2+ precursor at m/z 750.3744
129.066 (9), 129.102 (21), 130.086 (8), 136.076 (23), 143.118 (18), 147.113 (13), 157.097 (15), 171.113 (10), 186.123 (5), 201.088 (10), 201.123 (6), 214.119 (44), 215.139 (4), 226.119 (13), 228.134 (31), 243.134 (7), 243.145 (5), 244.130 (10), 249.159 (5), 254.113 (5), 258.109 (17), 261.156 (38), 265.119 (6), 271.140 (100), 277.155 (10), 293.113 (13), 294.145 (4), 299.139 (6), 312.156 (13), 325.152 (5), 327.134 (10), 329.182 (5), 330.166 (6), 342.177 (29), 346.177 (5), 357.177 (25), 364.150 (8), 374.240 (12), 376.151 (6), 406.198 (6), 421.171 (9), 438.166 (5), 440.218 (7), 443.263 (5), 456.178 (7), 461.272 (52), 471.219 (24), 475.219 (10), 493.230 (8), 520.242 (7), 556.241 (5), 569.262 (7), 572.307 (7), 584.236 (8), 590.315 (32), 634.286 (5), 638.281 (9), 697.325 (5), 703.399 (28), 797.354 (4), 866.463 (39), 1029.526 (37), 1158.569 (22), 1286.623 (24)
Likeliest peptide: [+43.0058]-AVGAEYYLESLNK (confidence 99%)
Modifications: carbamylation on the N-terminus
Calculated monoisotopic mass: 1498.7304 Da
Precursor error: +2.6 ppm
Matched intensity: 88%
Bond coverage: 11 of 12
From protein: NADH dehydrogenase [ubiquinone] 1 beta subcomplex subunit 3 (NDUFB3, O43676)
Position in protein: 81-93
Neutral mass: 1498.734 Da
Residues whose order the peaks leave open: A1-V2
Ions assigned:
* 129.066 = internal GA
* 129.102 = y1-H2O
* 130.086 = y1-NH3
* 136.076 = imm. Y
* 147.113 = y1
* 157.097 = internal VG
* 186.123 = a2
* 201.088 = internal AE
* 201.123 = internal SL
* 214.119 = b2
* 215.139 = internal LE-CO
* 228.134 = internal LN
* 243.134 = internal LE
* 243.145 = a3
* 244.130 = y2-NH3
* 249.159 = internal YL-CO
* 258.109 = internal GAE
* 261.156 = y2
* 265.119 = internal EY-CO
* 271.140 = b3
* 277.155 = internal YL
* 293.113 = internal EY
* 299.139 = internal YY-CO
* 312.156 = internal LES-H2O
* 327.134 = internal YY
* 330.166 = internal LES
* 342.177 = b4
* 357.177 = internal VGAE
* 364.150 = internal AEY
* 374.240 = y3
* 406.198 = internal YLE
* 421.171 = internal GAEY
* 438.166 = internal EYY-H2O
* 440.218 = internal YYL
* 443.263 = y4-H2O
* 456.178 = internal EYY
* 461.272 = y4
* 471.219 = b5
* 493.230 = internal YLES
* 569.262 = internal EYYL
* 572.307 = y5-H2O
* 590.315 = y5
* 634.286 = b6
* 703.399 = y6
* 797.354 = b7
* 866.463 = y7
* 1029.526 = y8
* 1158.569 = y9
* 1286.623 = y11

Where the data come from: Species sampled: Homo sapiens. Sample details: clinical group: histologically normal; time: adult; material: monocytes; extract: basic reversed-phase peptide fractionation; method: basic reversed-phase fractionation, LTQ Orbitrap Elite; fraction: 10. Precursors were fragmented using HCD.